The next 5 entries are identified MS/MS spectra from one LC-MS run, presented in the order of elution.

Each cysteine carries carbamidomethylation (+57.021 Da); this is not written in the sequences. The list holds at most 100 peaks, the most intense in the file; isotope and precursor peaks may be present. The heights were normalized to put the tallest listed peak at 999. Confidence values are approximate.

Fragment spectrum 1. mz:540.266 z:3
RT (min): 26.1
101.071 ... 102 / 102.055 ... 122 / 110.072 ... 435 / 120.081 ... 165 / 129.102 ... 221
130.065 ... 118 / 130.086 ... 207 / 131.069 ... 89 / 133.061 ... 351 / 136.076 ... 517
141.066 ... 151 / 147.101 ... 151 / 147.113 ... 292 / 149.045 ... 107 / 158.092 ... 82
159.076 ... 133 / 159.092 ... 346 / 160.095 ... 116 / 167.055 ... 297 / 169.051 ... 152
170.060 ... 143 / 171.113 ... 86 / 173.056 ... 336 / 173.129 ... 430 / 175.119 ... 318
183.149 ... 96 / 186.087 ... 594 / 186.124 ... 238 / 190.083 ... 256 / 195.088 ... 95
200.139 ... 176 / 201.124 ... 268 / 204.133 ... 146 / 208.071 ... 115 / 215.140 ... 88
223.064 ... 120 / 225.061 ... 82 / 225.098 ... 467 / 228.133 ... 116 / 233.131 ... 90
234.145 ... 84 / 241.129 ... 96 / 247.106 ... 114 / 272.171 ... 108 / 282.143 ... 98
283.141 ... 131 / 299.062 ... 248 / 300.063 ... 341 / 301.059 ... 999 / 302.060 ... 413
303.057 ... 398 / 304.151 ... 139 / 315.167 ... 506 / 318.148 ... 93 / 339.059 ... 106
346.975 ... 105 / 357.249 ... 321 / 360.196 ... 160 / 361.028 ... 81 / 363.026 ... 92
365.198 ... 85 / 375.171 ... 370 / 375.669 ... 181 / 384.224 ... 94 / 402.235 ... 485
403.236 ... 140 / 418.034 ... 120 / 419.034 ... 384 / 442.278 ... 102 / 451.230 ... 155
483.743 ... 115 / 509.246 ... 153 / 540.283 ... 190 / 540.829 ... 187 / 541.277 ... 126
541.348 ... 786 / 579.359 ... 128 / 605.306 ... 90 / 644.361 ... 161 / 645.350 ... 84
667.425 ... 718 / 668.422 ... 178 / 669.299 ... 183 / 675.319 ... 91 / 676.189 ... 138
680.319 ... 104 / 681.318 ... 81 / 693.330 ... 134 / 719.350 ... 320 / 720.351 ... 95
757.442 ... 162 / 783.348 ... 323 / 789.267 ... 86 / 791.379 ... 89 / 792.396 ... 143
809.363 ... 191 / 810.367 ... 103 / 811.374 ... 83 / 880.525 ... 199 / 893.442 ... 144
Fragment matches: 102.055 imm. E, 110.072 imm. H, 129.102 y1-18, 130.086 y1-17, 136.076 imm. Y, 147.113 y1, 186.124 y2-18, 195.088 b2, 204.133 y2, 384.224 y4-18, 402.235 y4, 403.236 y4 13C, 509.246 b6, 605.306 y11^2, 680.319 y6, 681.318 y6 13C, 693.330 b8-18, 792.396 b9-18, 809.363 y7, 810.367 y7 13C, 811.374 y7 13C2
Proposed sequence: GHTGGVTTVEYDPTGK
How sure: 90%
Explained intensity: 20%; Protein match: Nephrocystin 3-like N-terminal domain-containing protein (CHLRE_12g512750v5, A0A2K3D2H6); Residues: 1804-1819

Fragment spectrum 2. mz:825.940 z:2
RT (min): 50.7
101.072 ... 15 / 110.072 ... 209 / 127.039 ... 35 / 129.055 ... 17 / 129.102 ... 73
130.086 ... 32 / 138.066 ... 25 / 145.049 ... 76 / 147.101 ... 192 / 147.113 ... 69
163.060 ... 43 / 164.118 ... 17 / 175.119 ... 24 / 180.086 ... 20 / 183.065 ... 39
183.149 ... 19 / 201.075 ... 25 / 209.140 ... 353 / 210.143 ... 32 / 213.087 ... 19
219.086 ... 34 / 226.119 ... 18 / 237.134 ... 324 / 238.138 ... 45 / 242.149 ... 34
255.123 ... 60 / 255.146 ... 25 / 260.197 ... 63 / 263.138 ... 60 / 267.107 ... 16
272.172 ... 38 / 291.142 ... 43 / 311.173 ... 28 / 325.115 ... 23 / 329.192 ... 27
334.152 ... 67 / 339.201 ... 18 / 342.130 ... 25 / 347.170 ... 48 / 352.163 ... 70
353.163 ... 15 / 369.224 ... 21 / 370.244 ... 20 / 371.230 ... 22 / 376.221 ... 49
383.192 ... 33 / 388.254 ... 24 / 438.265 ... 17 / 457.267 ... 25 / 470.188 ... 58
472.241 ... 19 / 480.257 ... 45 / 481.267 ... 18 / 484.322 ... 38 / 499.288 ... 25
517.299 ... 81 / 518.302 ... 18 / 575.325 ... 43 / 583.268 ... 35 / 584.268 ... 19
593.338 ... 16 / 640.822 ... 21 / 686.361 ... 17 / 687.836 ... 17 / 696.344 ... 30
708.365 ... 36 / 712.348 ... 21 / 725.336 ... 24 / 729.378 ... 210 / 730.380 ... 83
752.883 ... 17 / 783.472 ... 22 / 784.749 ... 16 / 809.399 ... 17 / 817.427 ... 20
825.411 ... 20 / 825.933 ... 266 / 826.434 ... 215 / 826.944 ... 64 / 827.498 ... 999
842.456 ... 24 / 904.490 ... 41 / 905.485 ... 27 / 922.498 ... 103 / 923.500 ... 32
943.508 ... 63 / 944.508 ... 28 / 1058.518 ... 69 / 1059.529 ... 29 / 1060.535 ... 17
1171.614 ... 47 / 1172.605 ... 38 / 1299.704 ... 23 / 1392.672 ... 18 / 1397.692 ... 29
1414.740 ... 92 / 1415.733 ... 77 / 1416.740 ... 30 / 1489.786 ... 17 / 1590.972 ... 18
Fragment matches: 101.072 imm. Q, 110.072 imm. H, 129.102 y1-18, 130.086 y1-17, 147.113 y1, 209.140 a2, 210.143 a2 13C, 213.087 PD internal, 237.134 b2, 238.138 b2 13C, 242.149 QL internal, 260.197 y2, 334.152 b3-18, 342.130 PDE internal, 352.163 b3, 353.163 b3 13C, 370.244 y3-18, 371.230 y3-17, 388.254 y3, 470.188 PDEQ internal, 472.241 DKLD internal, 480.257 b4, 499.288 y4-18, 517.299 y4, 518.302 y4 13C, 575.325 b5-18, 583.268 PDEQL internal, 584.268 PDEQL internal 13C, 593.338 b5, 687.836 b12-17^2, 696.344 b12^2, 708.365 b6, 712.348 y6-17, 729.378 y6, 730.380 y6 13C, 752.883 b13^2, 817.427 p-17^2, 825.933 p^2, 826.434 p^2 13C, 842.456 y7, 904.490 b8-18, 922.498 b8, 923.500 b8 13C, 943.508 y8, 944.508 y8 13C, 1171.614 y10, 1299.704 y11, 1414.740 y12, 1415.733 y12 13C, 1416.740 y12 13C2
Proposed sequence: HVDKLDTLPDEQLK
How sure: 99%
Explained intensity: 56%; Protein match: EF-hand domain-containing protein (CHLRE_01g034550v5, A0A2K3E6Z0); Residues: 19-32

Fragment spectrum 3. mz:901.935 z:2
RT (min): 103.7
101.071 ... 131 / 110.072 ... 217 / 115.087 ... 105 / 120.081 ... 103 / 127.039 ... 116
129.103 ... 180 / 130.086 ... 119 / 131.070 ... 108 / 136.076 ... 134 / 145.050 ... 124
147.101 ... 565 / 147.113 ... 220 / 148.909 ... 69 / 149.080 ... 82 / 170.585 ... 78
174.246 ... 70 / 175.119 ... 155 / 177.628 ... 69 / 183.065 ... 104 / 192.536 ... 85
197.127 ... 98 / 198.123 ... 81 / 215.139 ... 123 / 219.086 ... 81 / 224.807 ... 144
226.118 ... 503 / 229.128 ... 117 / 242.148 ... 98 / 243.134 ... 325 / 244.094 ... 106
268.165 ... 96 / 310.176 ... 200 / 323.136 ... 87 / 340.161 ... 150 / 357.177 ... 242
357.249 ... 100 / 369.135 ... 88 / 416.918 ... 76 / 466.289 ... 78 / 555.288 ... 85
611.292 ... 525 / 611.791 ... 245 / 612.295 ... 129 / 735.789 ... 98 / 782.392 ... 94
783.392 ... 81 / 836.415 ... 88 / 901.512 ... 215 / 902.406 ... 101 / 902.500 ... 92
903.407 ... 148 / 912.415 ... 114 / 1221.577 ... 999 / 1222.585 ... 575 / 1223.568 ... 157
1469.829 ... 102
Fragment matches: 101.071 imm. Q, 129.103 y1-18, 130.086 y1-17, 136.076 imm. Y, 147.113 y1, 215.139 a2, 243.134 b2, 310.176 y2, 340.161 NPQ internal, 357.177 b3, 611.292 y10^2, 611.791 y10^2 13C, 612.295 y10^2 13C2, 782.392 y6, 783.392 y6 13C, 1221.577 y10, 1222.585 y10 13C
Proposed sequence: LENPQPPNMTELEYK
How sure: 90%
Explained intensity: 47%; Protein match: 1,3-beta-glucan synthase (CHLRE_13g574900v5, A0A2K3CZX6); Residues: 2739-2753

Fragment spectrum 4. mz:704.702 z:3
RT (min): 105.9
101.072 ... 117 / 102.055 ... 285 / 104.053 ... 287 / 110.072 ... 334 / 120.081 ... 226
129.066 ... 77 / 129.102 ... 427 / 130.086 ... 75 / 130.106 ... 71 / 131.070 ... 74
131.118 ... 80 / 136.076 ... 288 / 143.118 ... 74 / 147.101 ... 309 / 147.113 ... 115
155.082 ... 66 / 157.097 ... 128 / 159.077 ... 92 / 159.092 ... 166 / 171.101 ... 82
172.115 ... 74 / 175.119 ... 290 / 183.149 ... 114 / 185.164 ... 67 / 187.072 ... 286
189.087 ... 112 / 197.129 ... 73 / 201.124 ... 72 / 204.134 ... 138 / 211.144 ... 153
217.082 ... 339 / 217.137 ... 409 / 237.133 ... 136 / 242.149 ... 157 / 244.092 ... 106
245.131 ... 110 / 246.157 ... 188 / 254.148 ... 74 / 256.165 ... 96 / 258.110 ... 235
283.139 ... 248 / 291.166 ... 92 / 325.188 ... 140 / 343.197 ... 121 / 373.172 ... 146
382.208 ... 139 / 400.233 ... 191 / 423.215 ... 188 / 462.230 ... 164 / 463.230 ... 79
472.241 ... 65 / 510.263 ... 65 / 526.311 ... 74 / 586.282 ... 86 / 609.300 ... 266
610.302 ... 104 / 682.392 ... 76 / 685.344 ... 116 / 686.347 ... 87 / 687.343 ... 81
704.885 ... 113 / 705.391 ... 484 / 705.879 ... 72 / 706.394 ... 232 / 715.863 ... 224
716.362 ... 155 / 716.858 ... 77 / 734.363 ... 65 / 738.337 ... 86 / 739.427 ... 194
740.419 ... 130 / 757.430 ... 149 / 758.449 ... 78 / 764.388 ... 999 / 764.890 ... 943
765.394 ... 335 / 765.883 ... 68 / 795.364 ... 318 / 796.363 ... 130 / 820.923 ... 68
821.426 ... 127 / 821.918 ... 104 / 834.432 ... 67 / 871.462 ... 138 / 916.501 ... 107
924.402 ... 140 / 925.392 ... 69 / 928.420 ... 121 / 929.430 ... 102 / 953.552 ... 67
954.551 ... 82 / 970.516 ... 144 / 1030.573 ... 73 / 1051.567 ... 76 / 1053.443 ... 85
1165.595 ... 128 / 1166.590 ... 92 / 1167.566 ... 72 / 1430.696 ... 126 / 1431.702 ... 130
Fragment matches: 101.072 imm. Q, 102.055 imm. E, 110.072 imm. H, 120.081 imm. F, 175.119 y1, 189.087 a2, 217.082 b2, 256.165 VGV internal, 373.172 b4, 400.233 y3, 472.241 b5, 715.863 y12^2, 716.362 y12^2 13C, 716.858 y12^2 13C2, 764.388 y13^2, 764.890 y13^2 13C, 765.394 y13^2 13C2, 820.923 y14^2, 821.426 y14^2 13C, 970.516 y8
Proposed sequence: TDVGVLPPSFEGFTHKPQR
How sure: 90%
Explained intensity: 33%; Protein match: Uncharacterized protein (CHLRE_16g682850v5, A0A2K3CUY1); Residues: 197-215

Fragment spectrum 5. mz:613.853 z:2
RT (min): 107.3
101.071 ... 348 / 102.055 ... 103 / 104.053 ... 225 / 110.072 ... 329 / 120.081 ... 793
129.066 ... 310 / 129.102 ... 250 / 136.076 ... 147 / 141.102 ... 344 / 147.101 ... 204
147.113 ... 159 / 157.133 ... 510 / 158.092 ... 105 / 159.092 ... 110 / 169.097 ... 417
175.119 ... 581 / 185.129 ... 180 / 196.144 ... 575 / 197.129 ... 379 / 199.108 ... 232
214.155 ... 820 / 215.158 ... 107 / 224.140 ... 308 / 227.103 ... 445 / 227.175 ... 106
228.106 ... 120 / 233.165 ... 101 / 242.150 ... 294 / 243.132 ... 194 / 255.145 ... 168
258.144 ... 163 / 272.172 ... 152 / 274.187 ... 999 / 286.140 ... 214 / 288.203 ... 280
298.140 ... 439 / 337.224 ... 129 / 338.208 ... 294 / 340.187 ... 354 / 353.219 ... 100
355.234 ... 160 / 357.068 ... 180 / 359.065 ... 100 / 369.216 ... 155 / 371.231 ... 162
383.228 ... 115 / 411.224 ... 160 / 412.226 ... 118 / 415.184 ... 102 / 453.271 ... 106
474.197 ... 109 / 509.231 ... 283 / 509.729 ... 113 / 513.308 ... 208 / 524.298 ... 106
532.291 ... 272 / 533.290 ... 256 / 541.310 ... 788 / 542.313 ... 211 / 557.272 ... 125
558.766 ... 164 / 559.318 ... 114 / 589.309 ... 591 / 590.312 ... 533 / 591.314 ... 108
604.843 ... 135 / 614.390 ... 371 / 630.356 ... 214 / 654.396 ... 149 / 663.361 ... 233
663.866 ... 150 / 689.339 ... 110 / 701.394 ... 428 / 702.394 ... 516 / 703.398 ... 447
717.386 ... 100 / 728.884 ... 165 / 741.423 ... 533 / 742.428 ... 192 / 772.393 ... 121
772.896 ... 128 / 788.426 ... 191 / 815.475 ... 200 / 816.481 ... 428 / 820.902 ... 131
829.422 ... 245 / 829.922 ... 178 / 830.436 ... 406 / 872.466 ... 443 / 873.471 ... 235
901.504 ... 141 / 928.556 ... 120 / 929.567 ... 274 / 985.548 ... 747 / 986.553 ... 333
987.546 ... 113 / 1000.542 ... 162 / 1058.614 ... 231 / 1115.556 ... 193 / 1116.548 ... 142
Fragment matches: 101.071 a1, 104.053 imm. M, 158.092 y1-17, 175.119 y1, 214.155 a2, 215.158 a2 13C, 224.140 b2-18, 242.150 b2, 255.145 y2-17, 272.172 y2, 337.224 b3-18, 338.208 b3-17, 355.234 b3, 383.228 LPTA internal, 541.310 y5, 542.313 y5 13C, 604.843 p-18^2, 654.396 y6, 741.423 y7, 742.428 y7 13C, 872.466 y8, 873.471 y8 13C, 985.548 y9, 986.553 y9 13C
Proposed sequence: QILMSLPTAPR
How sure: 99%
Explained intensity: 29%; Protein match: Uncharacterized protein (CHLRE_16g688050v5, A0A2K3CUK8); Residues: 69-79
Probably co-isolated: APELLLGPPYR (2+, m/z 613.35): 169.097 b2, 298.140 b3, 411.224 b4, 532.291 y4, 589.309 y5, 702.394 y6, 815.475 y7, 928.556 y8

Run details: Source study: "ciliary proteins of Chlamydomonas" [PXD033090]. The sample material stems from Chlamydomonas reinhardtii. Conditions of this sample: strain: 21gr (CC-1690, mt+); genotype: wild type; material: cilia. Digestion was done with trypsin. Fragment spectra were generated by HCD and measured on Q Exactive HF.